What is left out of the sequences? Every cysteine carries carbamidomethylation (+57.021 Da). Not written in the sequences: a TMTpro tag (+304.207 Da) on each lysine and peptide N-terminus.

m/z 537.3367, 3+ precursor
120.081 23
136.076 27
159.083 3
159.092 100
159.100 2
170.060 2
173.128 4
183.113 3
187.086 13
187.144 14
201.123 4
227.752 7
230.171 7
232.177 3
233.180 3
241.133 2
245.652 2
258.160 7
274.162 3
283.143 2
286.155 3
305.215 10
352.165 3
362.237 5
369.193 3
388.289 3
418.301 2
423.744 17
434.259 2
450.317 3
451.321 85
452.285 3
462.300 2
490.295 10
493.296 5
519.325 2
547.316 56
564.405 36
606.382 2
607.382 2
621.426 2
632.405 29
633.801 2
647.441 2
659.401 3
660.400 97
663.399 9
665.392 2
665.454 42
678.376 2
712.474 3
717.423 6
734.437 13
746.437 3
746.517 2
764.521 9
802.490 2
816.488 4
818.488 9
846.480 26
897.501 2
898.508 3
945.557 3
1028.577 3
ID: GQGLWVTLK 0.99
Elemental formula: C63[13C]14H126N14[15N]4O18
Precursor mass error: +2.1 ppm
Bonds covered: 8 of 8
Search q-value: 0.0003
Source protein: Dedicator of cytokinesis protein 1 (DOCK1, Q14185)
Organism: Homo sapiens
Measured neutral mass: 1608.988 Da
Marked peaks:
159.092,immonium W
173.128,VT-CO internal
183.113,VT-H2O internal
201.123,VT internal
258.160,WV-CO internal
286.155,WV internal
305.215,tag ion
362.237,b1
451.321,y1
462.300,a2
490.295,b2
519.325,a3
547.316,b3
564.405,y2
632.405,a4
647.441,y3-H2O
660.400,b4
665.454,y3
746.517,y4-H2O
764.521,y4
818.488,a5
846.480,b5
945.557,b6
1028.577,b7-H2O

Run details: This one is from Homo sapiens. Conditions of this sample: material: cells. Digestion was done with trypsin. Peptide fragmentation: HCD.